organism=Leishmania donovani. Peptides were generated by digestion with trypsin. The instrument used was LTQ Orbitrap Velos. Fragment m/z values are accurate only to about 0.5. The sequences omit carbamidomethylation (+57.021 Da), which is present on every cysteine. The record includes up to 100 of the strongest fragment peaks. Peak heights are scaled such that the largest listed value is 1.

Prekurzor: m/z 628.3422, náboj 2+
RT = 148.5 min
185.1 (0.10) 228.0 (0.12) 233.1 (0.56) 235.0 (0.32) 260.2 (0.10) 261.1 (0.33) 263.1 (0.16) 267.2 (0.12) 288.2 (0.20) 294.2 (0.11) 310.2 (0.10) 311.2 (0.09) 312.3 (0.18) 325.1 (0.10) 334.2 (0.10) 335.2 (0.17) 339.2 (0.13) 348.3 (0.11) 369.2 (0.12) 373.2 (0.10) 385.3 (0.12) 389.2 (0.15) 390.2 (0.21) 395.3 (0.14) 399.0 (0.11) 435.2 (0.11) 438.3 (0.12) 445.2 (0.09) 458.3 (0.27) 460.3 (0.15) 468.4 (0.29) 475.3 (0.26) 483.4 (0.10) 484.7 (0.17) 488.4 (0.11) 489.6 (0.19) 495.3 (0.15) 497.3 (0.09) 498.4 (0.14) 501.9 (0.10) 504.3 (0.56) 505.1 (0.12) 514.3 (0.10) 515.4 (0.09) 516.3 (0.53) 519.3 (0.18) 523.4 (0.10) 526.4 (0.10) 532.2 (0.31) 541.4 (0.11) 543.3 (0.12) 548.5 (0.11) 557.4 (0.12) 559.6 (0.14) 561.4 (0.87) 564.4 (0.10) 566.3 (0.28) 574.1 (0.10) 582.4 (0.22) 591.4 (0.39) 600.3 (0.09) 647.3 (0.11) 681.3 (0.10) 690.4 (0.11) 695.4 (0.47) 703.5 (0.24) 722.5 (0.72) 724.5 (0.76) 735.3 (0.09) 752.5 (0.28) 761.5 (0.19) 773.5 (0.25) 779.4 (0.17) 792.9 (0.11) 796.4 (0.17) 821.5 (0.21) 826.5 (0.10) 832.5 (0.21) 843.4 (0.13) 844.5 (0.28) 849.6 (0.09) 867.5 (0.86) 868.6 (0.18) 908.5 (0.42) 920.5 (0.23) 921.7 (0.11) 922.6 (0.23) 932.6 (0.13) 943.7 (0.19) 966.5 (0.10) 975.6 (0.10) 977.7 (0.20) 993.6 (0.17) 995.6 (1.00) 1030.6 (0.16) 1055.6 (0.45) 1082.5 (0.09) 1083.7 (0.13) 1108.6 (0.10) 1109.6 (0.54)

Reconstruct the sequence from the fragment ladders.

Precursor neutral mass is 1254.670 Da (m/z 628.3422, charge state 2+).

y series, C-terminal residue first, counted from water plus a proton (19.018):
y2 260.2: +241.2 = a gap that could be K/Q + L/I
y4 504.3: +244.1 = a gap that could be D + E, or F + P, or L/I + M, or M(+15.99) + P
y5 561.4: +57.1 = G
y6 724.5: +163.1 = Y
y? 867.5: +143.0 = a stretch that the mass alone does not identify
y? 995.6: +128.1 = K/Q
y? 1108.6: +113.0 = L/I
Mass difference, last y ion to MH+: 147.1 = F

The b ladder begins at 1.007 (a proton) and is read from the N-terminus:
b2 261.1: +260.1 = a gap that could be E + M, or F + L/I, or L/I + M(+15.99), or P + Y
b3 389.2: +128.1 = K/Q
b? 532.2: +143.0 = a stretch that the mass alone does not identify
b? 695.4: +163.2 = Y
b? 752.5: +57.1 = G
b? 1109.6: +357.1 = a stretch that the mass alone does not identify
Spacing between the final b ion and MH+ minus water: 128.1 = K/Q

Across the two ladders, b 1109.6 to the complement of y 260.2: 113.1 = L/I

Reading, N- to C-terminus: FL(K/Q)[143.0]YG[244.1]L(K/Q) (unresolved stretches are given as masses). L = Leu or Ile.

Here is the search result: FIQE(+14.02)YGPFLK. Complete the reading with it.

143.0: E(+14.02), 143.058 by calculation
244.1: PF, 244.121 by calculation
Calculated mass 1254.665 Da; observed 1254.670 Da.

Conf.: highly likely
Identified fragments:
  233.1 a2
  260.2 y2
  261.1 b2
  389.2 b3
  390.2 y3-NH3
  504.3 y4
  505.1 y4 isotope
  514.3 b4-H2O
  532.2 b4
  561.4 y5
  695.4 b5
  724.5 y6
  735.3 b6-NH3
  752.5 b6
  867.5 y7
  868.6 y7 isotope
  995.6 y8
  1108.6 y9
  1109.6 b9